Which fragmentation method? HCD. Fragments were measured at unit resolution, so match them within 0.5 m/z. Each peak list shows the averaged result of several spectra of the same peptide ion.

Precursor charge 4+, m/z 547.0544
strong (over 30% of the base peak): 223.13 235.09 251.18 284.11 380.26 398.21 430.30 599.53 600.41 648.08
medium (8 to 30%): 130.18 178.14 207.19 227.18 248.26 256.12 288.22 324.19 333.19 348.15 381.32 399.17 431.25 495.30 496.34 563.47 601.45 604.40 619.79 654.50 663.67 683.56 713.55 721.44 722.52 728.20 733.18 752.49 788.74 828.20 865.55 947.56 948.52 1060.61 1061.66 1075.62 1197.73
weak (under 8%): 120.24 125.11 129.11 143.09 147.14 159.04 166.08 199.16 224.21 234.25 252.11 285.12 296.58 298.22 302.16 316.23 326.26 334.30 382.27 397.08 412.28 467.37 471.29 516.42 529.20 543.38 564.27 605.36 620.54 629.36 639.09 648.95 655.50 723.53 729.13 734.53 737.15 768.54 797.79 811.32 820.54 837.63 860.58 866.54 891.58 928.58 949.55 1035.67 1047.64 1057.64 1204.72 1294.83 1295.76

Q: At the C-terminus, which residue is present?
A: K (lysine).

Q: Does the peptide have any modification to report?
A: No, none.

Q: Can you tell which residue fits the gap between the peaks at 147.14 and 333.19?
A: The spacing of 186.05 matches tryptophan (W), whose residue mass is 186.08.

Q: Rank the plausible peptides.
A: HIFPPEVAPHLSFIGLPWK
Certainty: 99%

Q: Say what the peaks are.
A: 430.30 y3, 398.21 b3, 380.26 b3-H2O, 251.18 b2, 600.41 y5, 223.13 a2, 648.08 y11 2+, 599.53 y10 2+, 495.30 b4, 721.44 b6, 399.17 b3 13C, 1060.61 y9, 947.56 y8, 431.25 y3 13C, 333.19 y2, 381.32 b3-H2O 13C, 948.52 y8 13C, 601.45 y5 13C, 654.50 b12-H2O 2+, 713.55 y6, 1061.66 y9 13C, 683.56 y12 2+, 563.47 b10 2+, 733.18 y13 2+, 248.26 b4 2+, 1197.73 y10, 663.67 b12 2+, 130.18 y1-NH3, 619.79 b11 2+, 496.34 b4 13C, 722.52 b6 13C, 147.14 y1, 860.58 y7, 159.04 immonium W, 1294.83 y11, 1295.76 y11 13C, 129.11 y1-H2O, 891.58 b8, 412.28 y3-H2O, 737.15 b13 2+, 820.54 b7, 120.24 immonium F, 543.38 y4, 316.23 y2-NH3

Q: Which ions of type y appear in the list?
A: y1, y2, y3, y4, y5, y6, y7, y8, y9, y10, y11, y12 and y13.

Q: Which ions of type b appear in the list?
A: b2, b3, b4, b6, b7, b8, b10, b11, b12 and b13.

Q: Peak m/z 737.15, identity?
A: The peak at m/z 737.15 is assigned to b13 2+, which represents the first 13 residues (HIFPPEVAPHLSF), charge 2+.